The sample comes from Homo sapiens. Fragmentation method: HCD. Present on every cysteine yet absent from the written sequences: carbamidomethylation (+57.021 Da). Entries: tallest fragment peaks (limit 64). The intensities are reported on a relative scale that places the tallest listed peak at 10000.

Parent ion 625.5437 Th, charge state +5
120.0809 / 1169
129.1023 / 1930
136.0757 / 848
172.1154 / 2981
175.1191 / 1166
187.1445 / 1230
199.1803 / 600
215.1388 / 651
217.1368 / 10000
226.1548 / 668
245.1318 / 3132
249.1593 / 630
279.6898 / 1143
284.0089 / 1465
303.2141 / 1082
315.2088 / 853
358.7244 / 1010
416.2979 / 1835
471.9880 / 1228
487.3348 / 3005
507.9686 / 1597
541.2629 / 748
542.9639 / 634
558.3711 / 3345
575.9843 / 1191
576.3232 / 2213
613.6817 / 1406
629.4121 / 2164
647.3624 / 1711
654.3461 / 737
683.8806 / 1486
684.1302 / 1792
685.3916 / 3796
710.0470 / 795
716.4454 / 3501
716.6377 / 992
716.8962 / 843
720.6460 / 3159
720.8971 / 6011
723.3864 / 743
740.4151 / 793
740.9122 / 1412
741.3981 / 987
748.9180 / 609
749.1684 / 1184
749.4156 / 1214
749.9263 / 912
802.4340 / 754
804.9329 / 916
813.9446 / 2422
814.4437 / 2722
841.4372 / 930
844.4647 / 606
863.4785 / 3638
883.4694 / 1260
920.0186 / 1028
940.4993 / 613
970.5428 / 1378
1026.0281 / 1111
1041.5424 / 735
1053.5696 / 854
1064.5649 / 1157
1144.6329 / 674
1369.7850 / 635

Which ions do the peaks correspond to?
y1 at 175.12, y2 at 303.21, y3 at 416.30, y4 at 487.33, y5 at 558.37, y5 2+ at 279.69, y6 at 629.41, y6 2+ at 315.21, y7 at 716.45, y7 2+ at 358.72, y11 at 1144.63, y13 at 1369.79, y13 2+ at 685.39, y15 3+ at 542.96, y16 2+ at 863.48, y16 3+ at 575.98, y17 2+ at 920.02, y17 3+ at 613.68, y18 2+ at 970.54, y18 3+ at 647.36, y20 2+ at 1064.56, y20 3+ at 710.05, b2 at 245.13, b7 at 883.47, b9 at 1053.57, b13 2+ at 749.42, b14 2+ at 813.94, b13-H2O 2+ at 740.42, b14-H2O 2+ at 804.93, a2 at 217.14, internal TL-CO at 187.14, internal TL at 215.14, internal PK at 226.15, internal PKGEE at 541.26, internal PKGEEL at 654.35, Imm-F at 120.08, Imm-Y at 136.08, y16 3+ M+1 at 576.32, b13-H2O 2+ M+1 at 740.91, b14 2+ M+1 at 814.44

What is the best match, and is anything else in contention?
MLFSLKYLGMTLVEQPKGEELSAAAIKR (confidence 0.99)

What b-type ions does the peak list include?
b2, b7, b9, b13 and b14.

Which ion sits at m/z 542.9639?
That's y15 3+ at m/z 542.9639, in other words the last 15 residues (EQPKGEELSAAAIKR), charge 3+.

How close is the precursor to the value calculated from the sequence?
Error in ppm: -1.6 (calculated m/z 625.5447).

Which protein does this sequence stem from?
Low density lipoprotein receptor adapter protein 1 (LDLRAP1, Q5SW96), residues 46 to 73.